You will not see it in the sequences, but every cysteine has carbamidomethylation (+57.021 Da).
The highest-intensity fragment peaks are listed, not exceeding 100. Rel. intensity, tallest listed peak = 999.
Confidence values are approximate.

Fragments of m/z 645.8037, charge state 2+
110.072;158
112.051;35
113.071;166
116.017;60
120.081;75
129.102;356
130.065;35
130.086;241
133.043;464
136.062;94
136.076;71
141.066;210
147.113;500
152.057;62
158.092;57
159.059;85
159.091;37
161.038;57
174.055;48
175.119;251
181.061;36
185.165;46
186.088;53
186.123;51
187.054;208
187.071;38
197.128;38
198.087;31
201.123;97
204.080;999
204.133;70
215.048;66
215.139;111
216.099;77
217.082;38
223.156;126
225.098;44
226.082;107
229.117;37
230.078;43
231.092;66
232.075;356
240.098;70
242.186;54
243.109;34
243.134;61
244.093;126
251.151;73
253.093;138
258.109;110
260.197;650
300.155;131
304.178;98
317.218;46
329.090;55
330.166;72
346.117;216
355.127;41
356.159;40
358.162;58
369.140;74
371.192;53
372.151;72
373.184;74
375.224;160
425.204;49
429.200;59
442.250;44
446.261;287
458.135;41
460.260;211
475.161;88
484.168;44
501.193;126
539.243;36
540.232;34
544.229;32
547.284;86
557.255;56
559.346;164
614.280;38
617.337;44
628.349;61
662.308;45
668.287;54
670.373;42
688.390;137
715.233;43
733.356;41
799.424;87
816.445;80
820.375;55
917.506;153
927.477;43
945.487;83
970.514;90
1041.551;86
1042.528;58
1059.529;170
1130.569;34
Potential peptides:
1. CANEQEIADIK (99%)
Modifications: only the fixed ones
Calculated mass: 1289.5922 Da
Share of listed intensity explained: 61%
Measured neutral mass: 1289.593 Da
Residues the ladder does not order: none
Peak assignments: y1+ +K = 147.113; y2+ +I = 260.197; y3+ +D = 375.224; y4+ +A = 446.261; y5+ +I = 559.346; y6+ +E = 688.390; y7+ +Q = 816.445; y8+ +E = 945.487; y9+ +N = 1059.529; y10+ +A = 1130.569; b2+ +CA = 232.075; b3+ +N = 346.117; b4+ +E = 475.161; y1-H2O+ = 129.102; y1-NH3+ = 130.086; y2-H2O+ = 242.186; y6-H2O+ = 670.373; y7-NH3+ = 799.424; y8-H2O+ = 927.477; b3-NH3+ = 329.090; b4-NH3+ = 458.135; b6-NH3+ = 715.233; a1+ = 133.043; a2+ = 204.080; int AN-CO = 158.092; int AN = 186.088; int AD = 187.071; int DI-CO = 201.123; int EI-CO = 215.139; int NE-CO = 216.099; int NE-H2O = 226.082; int DI = 229.117; int EQ-H2O = 240.098; int EI = 243.134; int NE = 244.093; int EQ = 258.109; int IAD = 300.155; int QEI = 371.192; int NEQ = 372.151; int EIAD = 429.200; int NEQE = 501.193

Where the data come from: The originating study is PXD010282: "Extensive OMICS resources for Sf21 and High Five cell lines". The study covers Spodoptera frugiperda and Trichoplusia ni. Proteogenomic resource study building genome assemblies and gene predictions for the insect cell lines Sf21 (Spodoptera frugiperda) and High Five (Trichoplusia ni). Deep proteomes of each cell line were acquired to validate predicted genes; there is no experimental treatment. Conditions of this sample: strain: Sf21; material: cells; extract: tryptic peptides, high pH reversed-phase prefractionated; method: MaxQuant Andromeda peak list, HCD FTMS. The proteins underwent trypsin digestion. Fragment m/z values are singly charged equivalents where a charge could be assigned, and as recorded otherwise.